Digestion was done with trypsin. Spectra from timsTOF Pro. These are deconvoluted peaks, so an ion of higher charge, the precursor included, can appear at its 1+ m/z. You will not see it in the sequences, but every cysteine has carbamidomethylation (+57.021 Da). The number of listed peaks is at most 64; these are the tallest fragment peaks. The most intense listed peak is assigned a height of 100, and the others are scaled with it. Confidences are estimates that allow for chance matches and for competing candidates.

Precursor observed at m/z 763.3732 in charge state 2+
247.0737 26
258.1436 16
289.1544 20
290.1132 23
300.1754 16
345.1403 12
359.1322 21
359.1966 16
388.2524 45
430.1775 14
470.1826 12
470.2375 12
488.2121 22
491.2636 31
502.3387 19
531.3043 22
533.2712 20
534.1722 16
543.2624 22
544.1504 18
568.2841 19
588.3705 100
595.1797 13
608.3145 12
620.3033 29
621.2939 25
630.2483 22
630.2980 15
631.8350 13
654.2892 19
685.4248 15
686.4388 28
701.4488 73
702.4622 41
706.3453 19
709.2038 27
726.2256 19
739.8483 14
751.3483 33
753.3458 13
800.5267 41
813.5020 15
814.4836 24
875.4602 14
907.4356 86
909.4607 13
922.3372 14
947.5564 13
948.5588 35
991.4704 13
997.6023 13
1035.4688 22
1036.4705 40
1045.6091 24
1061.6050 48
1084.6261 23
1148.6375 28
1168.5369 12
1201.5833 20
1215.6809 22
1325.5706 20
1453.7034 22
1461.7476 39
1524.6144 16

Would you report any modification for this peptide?
Yes, namely oxidation on M6.

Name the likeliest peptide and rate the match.
MDMSNM[Oxidation]VLSLIQK [99%]

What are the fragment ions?
388.2524 y3
588.3705 y5
701.4488 y6
800.5267 y7
947.5564 y8
1061.6050 y9
531.3043 y9 2+
1148.6375 y10
247.0737 b2
726.2256 b6
258.1436 y2-NH3
997.6023 y9-CH4SO
1215.6809 y11-CH4SO
631.8350 y11-NH3 2+
709.2038 b6-NH3

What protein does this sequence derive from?
A-kinase anchor protein 4 (Akap4, Q60662), residues 625 to 637 (not unique: other genes encoding it, 1).

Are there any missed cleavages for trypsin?
Count: 0.

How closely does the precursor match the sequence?
Error -2.1 ppm vs. calculated m/z 763.3748.